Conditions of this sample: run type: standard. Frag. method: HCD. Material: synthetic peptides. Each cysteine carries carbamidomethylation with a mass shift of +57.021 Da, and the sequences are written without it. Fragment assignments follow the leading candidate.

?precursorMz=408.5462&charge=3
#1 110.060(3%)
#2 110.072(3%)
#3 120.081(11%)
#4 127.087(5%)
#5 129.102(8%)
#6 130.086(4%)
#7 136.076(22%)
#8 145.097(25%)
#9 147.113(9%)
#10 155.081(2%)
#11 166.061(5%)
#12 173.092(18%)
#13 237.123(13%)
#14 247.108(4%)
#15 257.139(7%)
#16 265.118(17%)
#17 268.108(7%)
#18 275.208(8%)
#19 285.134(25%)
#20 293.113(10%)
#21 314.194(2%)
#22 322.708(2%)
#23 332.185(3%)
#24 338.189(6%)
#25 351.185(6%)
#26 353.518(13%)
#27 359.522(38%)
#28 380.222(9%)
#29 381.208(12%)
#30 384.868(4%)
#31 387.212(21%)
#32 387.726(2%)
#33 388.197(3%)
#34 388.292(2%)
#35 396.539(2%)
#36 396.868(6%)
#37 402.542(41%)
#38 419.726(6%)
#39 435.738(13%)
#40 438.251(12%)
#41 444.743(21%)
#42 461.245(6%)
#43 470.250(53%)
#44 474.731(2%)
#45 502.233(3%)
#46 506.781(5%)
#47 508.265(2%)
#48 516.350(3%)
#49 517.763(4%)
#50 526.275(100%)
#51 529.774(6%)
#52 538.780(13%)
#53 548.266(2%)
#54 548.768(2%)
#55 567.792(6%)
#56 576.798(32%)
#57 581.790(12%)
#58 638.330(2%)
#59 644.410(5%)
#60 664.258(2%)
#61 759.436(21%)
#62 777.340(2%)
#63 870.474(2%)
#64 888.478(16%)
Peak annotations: 147.113 (y1 +K), 275.208 (y2 +K), 388.292 (y3 +I), 516.350 (y4 +Q), 644.410 (y5 +Q), 322.708 (y5^2+), 759.436 (y6 +D), 380.222 (y6^2+), 888.478 (y7 +E), 444.743 (y7^2+), 526.275 (y8^2+ +Y), 351.185 (y8^3+), 576.798 (y9^2+ +T), 384.868 (y9^3+), 173.092 (b2 +AT), 129.102 (y1-H2O), 130.086 (y1-NH3), 314.194 (y5-NH3^2+), 870.474 (y7-H2O), 435.738 (y7-H2O^2+), 517.763 (y8-NH3^2+), 567.792 (y9-H2O^2+), 155.081 (b2-H2O), 145.097 (a2), 402.542 (precursor-H2O^3+), 237.123 (internal-TY-CO), 247.108 (internal-TY-H2O), 265.118 (internal-TY), 293.113 (internal-YE), 136.076 (immonium Y)
Candidates, best first: {"ATYEDQQIKK": 0.99}
PTMs: none | Elemental formula: C53H86N14O19 | Calculated mass: 1222.6194 Da | Measured neutral mass: 1222.617 Da